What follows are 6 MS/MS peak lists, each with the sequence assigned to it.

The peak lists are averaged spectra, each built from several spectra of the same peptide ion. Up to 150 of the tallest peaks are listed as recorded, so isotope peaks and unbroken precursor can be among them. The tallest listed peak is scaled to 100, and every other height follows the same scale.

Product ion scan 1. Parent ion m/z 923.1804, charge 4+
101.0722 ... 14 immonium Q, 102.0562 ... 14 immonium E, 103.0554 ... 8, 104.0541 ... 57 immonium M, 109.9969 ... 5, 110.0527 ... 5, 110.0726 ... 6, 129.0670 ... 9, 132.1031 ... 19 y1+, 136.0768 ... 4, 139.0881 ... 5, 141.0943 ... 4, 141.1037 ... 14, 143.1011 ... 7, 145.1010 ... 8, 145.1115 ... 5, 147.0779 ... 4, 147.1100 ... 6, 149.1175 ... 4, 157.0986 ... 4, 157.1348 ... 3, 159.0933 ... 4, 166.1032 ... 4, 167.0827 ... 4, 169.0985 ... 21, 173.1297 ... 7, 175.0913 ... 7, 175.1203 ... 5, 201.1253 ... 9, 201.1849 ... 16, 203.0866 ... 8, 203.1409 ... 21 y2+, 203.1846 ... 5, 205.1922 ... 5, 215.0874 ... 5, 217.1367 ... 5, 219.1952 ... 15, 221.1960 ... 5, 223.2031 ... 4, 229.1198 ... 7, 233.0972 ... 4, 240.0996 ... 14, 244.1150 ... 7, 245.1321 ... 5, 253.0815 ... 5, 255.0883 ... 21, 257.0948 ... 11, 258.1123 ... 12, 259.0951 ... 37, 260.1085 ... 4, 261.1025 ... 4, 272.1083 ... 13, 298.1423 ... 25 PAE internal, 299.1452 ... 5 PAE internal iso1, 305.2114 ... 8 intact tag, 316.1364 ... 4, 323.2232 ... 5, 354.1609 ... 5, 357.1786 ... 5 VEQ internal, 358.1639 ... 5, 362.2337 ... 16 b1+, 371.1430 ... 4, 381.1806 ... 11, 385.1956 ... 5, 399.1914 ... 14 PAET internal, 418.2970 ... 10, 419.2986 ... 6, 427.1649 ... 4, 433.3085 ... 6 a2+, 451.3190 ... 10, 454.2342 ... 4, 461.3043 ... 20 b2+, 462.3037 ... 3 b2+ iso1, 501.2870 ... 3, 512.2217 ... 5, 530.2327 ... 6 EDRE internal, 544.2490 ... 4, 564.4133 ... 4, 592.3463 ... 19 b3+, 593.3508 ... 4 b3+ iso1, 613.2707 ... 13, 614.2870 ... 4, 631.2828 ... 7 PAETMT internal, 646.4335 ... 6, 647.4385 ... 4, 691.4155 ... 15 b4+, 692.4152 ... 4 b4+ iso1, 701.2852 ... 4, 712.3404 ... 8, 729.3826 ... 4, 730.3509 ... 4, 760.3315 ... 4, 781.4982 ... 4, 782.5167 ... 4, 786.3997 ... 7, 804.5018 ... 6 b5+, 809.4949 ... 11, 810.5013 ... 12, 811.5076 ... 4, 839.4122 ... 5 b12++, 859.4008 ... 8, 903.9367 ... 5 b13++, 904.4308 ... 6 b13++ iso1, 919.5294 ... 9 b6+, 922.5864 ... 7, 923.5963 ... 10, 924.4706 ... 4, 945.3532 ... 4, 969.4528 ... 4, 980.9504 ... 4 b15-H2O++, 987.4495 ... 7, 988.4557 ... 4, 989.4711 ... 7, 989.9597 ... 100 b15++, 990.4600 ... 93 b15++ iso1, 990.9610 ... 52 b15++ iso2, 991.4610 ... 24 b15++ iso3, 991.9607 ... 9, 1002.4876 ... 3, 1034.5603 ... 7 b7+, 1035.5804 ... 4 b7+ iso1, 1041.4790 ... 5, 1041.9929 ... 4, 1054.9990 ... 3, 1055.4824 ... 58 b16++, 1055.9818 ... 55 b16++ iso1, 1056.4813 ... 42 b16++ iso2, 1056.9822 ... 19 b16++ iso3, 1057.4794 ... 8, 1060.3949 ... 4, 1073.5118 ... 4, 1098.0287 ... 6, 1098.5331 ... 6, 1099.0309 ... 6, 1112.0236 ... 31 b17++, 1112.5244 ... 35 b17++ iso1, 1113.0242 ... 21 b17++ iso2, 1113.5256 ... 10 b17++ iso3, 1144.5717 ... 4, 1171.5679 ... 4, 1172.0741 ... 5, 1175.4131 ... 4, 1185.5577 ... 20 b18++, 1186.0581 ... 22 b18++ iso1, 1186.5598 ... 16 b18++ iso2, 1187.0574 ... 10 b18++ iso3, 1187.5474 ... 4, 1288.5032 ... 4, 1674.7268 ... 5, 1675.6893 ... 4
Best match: [+304.2054]-GVMVLDDEDRENEGDMIFPAETMTVEQMAL, 0.99
Organism: Escherichia coli
Stretches of unproven order: E8-N12, G14-D15, P19-M28

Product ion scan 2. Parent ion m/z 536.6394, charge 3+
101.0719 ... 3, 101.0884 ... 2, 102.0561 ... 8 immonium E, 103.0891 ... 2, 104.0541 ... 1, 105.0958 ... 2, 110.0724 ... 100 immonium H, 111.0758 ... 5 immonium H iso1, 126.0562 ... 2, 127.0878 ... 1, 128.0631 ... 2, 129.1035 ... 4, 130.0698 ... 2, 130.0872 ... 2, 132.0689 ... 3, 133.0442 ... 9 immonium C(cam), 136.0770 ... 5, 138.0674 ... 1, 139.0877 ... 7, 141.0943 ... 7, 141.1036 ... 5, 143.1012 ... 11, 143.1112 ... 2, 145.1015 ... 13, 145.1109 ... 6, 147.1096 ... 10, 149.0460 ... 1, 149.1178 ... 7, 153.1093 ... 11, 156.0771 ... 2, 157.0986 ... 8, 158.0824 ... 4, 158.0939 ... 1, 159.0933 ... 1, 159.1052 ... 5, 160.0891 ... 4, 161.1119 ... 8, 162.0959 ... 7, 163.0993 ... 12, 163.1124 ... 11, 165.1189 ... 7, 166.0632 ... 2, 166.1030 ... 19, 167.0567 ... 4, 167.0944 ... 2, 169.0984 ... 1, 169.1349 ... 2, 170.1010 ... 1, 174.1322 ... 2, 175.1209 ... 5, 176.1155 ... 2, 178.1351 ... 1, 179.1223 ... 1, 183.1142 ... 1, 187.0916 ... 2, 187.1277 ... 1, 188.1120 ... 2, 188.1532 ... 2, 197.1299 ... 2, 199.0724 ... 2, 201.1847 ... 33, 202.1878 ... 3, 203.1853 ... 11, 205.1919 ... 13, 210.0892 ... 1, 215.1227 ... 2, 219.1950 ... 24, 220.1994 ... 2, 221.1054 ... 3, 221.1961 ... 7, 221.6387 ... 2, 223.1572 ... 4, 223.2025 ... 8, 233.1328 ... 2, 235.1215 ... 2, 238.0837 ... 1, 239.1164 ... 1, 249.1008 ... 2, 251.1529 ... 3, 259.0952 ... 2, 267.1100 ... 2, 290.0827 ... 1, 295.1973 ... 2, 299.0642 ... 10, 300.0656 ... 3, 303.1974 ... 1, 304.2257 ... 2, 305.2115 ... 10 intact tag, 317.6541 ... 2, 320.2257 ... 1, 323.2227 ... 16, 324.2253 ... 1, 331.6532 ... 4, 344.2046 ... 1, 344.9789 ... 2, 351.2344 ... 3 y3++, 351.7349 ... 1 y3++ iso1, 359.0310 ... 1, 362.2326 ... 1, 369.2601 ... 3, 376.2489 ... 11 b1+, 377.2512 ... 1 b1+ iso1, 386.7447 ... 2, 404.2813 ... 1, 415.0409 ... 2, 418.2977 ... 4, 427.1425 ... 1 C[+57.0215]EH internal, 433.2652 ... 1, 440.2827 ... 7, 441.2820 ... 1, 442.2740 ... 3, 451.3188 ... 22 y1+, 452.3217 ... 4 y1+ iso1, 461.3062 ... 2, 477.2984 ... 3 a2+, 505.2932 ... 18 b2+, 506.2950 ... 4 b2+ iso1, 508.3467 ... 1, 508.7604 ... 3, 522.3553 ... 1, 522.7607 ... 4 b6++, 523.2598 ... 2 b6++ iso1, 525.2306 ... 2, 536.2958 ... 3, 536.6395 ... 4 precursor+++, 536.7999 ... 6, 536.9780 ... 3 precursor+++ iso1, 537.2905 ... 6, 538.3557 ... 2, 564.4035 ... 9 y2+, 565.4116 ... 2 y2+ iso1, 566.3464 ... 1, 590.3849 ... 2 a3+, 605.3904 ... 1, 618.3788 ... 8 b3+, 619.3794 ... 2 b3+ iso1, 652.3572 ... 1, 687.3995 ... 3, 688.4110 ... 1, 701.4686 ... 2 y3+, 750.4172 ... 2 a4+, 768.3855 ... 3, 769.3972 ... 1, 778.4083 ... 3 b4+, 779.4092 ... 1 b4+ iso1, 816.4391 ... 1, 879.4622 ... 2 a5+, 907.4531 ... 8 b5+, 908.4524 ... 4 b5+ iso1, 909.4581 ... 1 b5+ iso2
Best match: [+304.2054]-AEIC[+57.0215]EHLK[+304.2054], 0.99
Organism: Escherichia coli
Stretches of unproven order: none

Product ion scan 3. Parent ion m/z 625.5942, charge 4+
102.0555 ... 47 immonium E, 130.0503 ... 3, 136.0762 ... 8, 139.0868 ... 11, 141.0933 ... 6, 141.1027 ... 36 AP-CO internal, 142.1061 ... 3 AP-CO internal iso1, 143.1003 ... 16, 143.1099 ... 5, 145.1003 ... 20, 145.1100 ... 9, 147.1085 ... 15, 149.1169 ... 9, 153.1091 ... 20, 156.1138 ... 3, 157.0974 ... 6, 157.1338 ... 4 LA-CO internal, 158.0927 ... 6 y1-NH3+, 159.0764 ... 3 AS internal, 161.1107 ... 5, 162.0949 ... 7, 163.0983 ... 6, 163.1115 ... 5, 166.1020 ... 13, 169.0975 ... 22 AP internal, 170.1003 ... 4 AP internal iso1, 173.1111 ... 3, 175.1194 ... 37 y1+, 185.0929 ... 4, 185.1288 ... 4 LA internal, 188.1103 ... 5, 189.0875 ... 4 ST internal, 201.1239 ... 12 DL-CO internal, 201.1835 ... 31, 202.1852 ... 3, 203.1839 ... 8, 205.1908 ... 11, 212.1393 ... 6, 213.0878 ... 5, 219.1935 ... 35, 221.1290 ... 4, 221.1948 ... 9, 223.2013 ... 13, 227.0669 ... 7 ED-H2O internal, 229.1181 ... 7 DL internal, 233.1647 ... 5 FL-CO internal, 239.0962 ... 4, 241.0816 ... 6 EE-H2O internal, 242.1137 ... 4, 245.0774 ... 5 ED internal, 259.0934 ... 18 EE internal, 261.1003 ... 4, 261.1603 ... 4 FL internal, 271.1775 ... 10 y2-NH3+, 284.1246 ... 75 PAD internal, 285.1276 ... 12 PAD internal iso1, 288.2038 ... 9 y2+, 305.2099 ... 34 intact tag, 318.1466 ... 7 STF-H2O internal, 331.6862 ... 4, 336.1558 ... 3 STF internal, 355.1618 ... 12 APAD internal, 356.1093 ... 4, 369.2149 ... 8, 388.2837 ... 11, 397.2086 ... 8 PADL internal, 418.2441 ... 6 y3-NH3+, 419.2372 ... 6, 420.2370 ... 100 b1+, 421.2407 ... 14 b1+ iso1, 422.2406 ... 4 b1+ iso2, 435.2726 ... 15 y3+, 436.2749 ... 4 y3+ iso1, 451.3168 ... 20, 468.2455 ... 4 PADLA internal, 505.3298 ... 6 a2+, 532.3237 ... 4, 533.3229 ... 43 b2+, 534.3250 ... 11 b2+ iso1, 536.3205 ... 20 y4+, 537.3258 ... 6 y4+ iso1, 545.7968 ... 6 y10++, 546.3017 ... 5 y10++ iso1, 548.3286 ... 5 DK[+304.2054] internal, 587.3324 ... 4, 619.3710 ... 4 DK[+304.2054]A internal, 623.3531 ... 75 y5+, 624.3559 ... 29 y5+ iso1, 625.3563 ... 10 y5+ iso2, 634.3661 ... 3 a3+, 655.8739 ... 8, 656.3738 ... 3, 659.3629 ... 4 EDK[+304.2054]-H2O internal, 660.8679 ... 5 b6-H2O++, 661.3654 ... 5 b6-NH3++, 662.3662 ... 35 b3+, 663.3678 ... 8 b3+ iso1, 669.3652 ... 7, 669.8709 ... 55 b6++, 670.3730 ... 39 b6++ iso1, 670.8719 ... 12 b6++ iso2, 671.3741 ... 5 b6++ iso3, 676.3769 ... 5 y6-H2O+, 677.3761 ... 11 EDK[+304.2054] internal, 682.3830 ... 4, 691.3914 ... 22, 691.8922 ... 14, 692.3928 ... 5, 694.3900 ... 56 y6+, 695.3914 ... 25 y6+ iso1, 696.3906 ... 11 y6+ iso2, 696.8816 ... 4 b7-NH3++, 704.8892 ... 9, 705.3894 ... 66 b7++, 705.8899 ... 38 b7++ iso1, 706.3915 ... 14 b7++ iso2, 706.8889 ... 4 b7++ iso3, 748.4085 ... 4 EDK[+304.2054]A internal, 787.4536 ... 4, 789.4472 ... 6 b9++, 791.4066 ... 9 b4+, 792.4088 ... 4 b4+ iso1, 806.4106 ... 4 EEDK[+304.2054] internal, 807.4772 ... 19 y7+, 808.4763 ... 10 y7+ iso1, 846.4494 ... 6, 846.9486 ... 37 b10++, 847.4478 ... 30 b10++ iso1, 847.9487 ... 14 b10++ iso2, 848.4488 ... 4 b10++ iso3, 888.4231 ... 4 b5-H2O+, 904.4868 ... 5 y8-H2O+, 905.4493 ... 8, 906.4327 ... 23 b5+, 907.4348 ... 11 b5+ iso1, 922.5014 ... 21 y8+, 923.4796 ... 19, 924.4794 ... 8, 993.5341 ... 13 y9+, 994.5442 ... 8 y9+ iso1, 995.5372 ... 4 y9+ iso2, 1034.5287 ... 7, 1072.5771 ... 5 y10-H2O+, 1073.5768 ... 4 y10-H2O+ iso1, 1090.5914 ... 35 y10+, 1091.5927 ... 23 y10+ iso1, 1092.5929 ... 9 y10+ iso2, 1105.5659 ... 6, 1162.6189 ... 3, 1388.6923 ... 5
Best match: [+304.2054]-DIEEDK[+304.2054]APADLASTFLR, 0.99
Organism: Escherichia coli
Stretches of unproven order: none

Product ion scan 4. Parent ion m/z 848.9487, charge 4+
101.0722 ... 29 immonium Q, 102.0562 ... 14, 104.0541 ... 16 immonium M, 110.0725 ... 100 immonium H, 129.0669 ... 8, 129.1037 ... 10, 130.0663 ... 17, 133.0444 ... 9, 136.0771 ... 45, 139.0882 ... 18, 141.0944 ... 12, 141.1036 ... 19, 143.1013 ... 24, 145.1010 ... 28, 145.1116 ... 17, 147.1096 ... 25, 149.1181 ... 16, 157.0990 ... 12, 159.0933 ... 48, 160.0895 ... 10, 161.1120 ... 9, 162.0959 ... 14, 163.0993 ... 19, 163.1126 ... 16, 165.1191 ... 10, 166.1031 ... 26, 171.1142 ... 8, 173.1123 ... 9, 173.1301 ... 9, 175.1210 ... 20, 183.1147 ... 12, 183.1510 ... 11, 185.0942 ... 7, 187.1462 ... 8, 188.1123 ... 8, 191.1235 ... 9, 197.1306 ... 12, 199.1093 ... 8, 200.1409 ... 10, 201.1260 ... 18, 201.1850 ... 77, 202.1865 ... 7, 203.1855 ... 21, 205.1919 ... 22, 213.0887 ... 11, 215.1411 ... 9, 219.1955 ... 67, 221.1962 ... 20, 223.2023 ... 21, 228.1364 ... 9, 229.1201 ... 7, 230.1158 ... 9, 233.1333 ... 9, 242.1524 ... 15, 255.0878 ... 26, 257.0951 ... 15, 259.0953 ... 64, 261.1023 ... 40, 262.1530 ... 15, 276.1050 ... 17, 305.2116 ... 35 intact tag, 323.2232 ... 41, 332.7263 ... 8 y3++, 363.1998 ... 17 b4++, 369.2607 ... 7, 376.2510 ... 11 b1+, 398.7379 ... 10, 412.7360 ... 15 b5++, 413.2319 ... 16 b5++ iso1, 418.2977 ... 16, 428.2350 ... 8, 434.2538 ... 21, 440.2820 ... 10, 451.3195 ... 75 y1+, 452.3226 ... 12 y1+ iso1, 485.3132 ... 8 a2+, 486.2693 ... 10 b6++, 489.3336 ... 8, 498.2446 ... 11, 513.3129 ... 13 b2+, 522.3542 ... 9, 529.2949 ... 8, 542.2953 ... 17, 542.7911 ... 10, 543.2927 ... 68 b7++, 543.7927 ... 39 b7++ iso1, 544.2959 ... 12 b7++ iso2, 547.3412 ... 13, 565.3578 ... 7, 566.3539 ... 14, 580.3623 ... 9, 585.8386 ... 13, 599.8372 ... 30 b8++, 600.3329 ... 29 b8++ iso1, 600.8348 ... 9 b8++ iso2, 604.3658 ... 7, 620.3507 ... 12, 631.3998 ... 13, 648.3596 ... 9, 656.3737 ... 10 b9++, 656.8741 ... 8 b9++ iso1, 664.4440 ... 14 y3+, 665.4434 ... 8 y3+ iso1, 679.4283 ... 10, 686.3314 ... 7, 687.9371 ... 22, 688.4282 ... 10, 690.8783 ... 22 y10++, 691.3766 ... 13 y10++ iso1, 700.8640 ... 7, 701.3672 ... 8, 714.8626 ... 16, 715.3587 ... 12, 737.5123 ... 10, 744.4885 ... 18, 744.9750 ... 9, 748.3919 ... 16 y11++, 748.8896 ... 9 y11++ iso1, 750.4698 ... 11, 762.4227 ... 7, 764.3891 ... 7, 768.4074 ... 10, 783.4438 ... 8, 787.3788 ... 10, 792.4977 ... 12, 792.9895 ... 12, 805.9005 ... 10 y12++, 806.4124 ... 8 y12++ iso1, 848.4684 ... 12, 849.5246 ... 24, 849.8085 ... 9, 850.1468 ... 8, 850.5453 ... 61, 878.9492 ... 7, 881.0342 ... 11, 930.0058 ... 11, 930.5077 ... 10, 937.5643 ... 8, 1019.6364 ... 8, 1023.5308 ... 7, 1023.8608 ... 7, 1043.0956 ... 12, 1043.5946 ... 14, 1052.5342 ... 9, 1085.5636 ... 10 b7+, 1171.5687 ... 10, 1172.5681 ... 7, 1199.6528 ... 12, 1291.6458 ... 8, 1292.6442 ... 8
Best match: [+304.2054]-AHPDVFNILLQVMDN[+0.9840]GTLTDNN[+0.9840]GRK[+304.2054], 0.85 / [+304.2054]-AHPDVFNILLQVMDN[+0.9840]GTLTDN[+0.9840]NGRK[+304.2054], 0.10
Too few site-determining ions to place the modification firmly.
Organism: Escherichia coli
Stretches of unproven order: P3-D4, L10-M13, G16-N22, G23-R24

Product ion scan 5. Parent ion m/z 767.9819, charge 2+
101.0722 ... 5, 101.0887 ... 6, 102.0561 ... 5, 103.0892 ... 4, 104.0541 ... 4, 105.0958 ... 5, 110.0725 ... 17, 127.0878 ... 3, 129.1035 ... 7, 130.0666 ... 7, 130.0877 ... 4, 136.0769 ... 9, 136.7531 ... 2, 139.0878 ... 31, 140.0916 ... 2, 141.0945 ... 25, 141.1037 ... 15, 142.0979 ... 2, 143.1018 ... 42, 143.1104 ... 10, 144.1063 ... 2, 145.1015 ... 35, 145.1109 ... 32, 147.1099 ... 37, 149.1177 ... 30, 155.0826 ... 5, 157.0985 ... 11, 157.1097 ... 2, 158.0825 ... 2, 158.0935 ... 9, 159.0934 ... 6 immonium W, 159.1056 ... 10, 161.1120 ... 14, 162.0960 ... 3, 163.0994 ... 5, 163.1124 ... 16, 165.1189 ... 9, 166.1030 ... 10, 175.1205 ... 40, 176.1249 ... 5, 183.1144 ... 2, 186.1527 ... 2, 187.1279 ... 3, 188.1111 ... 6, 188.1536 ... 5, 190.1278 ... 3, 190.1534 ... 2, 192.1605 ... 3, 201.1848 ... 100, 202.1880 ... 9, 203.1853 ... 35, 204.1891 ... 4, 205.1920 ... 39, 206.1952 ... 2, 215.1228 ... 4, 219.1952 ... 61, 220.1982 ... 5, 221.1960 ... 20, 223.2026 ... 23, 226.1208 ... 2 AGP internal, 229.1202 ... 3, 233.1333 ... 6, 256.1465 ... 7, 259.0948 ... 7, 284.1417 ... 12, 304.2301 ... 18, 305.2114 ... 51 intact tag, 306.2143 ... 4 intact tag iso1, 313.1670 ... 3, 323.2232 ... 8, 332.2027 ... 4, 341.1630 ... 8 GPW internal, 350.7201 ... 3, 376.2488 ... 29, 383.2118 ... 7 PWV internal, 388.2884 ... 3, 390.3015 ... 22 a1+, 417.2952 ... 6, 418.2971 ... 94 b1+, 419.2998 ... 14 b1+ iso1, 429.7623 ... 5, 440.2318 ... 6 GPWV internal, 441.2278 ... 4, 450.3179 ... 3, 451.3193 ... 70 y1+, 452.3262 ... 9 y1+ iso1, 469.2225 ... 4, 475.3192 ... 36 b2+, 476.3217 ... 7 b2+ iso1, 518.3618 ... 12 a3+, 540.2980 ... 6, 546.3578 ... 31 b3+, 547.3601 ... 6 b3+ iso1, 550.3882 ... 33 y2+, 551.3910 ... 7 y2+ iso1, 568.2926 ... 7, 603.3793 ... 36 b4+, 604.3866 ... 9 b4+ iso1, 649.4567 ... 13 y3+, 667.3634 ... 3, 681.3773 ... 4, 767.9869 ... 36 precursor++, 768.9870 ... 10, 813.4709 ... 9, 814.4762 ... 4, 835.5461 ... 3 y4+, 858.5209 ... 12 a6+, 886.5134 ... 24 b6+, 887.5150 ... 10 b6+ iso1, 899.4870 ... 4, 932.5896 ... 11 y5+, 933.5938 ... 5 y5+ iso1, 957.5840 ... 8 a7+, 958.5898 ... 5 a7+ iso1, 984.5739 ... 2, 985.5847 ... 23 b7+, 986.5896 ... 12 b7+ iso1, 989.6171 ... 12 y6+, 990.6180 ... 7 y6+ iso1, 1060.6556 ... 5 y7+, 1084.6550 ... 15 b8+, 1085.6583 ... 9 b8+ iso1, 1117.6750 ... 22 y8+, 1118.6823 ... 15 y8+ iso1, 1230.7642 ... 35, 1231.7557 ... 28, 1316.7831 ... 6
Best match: [+304.2054]-IGAGPWVVK[+304.2054], 0.99
Organism: Escherichia coli
Stretches of unproven order: none

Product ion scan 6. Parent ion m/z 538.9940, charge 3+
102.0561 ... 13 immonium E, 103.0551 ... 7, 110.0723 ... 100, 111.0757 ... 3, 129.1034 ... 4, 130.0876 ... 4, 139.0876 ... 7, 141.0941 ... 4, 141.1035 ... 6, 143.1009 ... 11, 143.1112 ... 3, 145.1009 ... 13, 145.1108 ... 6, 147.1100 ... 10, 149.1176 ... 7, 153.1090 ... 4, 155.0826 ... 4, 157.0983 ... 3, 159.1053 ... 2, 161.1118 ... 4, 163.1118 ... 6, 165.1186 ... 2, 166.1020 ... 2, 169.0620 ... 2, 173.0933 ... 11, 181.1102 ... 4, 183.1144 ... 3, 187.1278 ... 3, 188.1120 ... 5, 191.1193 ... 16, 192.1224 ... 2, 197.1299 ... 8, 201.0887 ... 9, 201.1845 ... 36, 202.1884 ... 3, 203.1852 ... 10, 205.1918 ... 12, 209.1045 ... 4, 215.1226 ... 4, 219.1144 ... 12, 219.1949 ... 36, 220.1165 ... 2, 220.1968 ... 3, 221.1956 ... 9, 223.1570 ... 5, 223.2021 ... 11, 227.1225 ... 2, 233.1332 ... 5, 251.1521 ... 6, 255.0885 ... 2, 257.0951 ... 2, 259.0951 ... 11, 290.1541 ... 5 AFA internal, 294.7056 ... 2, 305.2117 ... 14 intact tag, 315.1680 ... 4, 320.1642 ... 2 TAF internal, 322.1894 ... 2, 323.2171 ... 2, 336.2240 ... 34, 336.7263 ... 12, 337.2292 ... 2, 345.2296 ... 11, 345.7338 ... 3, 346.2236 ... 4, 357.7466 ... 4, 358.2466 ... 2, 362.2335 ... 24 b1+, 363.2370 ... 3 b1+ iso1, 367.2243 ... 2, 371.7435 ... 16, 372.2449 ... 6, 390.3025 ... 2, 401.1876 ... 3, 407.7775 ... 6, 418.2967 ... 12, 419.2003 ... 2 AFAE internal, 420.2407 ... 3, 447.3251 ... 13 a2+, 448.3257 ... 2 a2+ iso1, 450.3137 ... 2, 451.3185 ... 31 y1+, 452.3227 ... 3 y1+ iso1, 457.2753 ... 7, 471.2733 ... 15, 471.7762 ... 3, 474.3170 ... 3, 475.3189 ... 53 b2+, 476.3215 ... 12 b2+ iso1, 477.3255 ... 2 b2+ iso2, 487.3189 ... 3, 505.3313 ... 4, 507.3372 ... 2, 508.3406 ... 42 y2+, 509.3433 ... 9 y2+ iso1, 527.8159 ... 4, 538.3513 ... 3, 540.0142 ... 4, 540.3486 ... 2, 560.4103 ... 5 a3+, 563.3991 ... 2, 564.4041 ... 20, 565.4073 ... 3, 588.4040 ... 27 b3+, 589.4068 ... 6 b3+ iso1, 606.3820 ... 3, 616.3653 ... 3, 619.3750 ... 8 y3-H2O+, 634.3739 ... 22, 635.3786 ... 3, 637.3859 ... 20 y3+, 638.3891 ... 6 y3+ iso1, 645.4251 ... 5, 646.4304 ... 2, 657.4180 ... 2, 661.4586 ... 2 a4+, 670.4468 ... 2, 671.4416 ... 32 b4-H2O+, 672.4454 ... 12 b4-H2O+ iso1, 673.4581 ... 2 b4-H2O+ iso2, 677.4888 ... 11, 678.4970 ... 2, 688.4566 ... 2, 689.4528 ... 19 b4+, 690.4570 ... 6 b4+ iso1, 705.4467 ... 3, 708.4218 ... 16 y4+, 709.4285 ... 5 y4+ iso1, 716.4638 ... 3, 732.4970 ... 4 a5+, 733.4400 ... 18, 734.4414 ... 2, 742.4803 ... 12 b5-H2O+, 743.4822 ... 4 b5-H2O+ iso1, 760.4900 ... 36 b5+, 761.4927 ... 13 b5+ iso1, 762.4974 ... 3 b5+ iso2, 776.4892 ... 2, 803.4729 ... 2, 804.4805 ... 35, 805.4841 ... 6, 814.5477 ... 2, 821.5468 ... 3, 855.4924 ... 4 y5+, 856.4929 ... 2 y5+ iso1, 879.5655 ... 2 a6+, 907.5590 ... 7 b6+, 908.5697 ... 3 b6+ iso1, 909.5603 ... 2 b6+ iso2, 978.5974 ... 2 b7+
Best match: [+304.2054]-GLLTAFAEGK[+304.2054], 0.99
Organism: Escherichia coli
Stretches of unproven order: none

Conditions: Source organism: Escherichia coli. For these spectra the fragmentation method was HCD.